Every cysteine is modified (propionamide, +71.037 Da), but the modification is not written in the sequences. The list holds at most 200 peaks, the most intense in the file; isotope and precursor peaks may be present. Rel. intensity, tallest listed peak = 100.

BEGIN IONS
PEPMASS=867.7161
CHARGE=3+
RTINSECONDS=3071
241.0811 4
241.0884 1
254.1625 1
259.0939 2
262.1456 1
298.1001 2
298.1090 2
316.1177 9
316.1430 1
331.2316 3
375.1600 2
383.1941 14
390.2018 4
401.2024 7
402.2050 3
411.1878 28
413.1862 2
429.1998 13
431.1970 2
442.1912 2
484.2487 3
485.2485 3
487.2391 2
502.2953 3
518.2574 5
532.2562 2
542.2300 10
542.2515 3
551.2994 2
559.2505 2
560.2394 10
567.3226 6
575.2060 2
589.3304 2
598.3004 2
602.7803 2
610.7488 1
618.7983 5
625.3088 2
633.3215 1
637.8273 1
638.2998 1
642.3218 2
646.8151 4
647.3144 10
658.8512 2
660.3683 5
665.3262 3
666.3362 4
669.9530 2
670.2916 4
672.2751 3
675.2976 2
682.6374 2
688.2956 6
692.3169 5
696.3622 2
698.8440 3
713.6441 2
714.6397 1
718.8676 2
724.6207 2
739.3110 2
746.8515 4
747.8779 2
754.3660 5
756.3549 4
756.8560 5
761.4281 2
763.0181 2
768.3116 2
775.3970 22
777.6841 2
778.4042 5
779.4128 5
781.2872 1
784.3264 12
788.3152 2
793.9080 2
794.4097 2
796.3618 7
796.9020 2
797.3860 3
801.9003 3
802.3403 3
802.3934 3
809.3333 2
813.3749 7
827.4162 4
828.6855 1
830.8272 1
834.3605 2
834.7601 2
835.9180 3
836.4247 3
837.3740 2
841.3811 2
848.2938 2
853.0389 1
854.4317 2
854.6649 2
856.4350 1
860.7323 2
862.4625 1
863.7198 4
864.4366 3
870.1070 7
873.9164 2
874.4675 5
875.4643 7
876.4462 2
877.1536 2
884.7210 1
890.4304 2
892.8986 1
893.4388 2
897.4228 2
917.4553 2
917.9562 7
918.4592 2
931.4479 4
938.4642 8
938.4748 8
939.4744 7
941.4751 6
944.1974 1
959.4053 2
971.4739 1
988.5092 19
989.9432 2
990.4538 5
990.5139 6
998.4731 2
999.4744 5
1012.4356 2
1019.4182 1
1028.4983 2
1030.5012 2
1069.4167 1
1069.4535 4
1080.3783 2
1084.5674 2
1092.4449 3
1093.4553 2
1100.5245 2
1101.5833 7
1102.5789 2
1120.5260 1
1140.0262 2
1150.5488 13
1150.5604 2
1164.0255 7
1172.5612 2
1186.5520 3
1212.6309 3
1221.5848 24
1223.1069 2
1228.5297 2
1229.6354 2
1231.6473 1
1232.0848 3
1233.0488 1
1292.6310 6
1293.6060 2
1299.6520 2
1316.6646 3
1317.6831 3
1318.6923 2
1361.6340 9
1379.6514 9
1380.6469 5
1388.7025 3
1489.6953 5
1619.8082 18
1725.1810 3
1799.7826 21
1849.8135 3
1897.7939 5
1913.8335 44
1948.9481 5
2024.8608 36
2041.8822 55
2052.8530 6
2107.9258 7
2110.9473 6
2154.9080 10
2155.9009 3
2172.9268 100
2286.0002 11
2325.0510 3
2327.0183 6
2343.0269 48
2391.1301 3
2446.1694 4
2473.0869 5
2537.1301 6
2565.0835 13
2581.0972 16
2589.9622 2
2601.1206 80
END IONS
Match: EEGLMQNCNQM[Oxidation]HASYLFQQDK, 99%
Formula: C108H165N31O38S3 | Mass error: +6.6 ppm | Backbone bonds with an ion: 16 of 20 | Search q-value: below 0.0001 | From protein: Glutamate decarboxylase 2 (GAD2, Q05329) | Species: Homo sapiens | Neutral mass: 2600.126 Da | Order taken from the database: H12-A13, Q19-K21
Peak identities:
mz,ion
241.0811,b2-H2O
259.0939,b2
298.1090,b3-H2O
316.1177,b3
390.2018,y3
401.2024,a4
402.2050,a4 iso1
411.1878,b4-H2O
429.1998,b4
431.1970,EGLM internal
518.2574,y4
542.2300,b5-H2O
560.2394,b5
618.7983,y10++
647.3144,y5-H2O
665.3262,y5
670.2916,b6-H2O
688.2956,b6
692.3169,y11++
756.3549,y12++
756.8560,y12++ iso1
778.4042,y6
784.3264,b7-H2O
802.3403,b7
813.3749,y13++
830.8272,b14++
941.4751,y7
1012.4356,y16-H2O++
1028.4983,y8
1799.7826,y14
1913.8335,y15
2024.8608,y16-NH3
2041.8822,y16
2154.9080,y17-H2O
2155.9009,y17-H2O iso1
2172.9268,y17
2286.0002,y18
2325.0510,y19-H2O
2343.0269,y19
2601.1206,p

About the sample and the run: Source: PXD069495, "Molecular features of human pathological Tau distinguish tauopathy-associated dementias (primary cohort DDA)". The sample is from Homo sapiens. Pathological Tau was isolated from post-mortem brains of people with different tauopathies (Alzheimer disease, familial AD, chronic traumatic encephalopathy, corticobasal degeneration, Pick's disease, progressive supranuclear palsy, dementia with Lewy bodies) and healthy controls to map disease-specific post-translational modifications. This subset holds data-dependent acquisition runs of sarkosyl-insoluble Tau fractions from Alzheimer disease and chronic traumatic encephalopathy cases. Conditions of this sample: material: cerebral cortex; clinical group: Alzheimer disease; extract: sarkosyl-insoluble fraction. Digested with trypsin. Spectra from timsTOF Pro.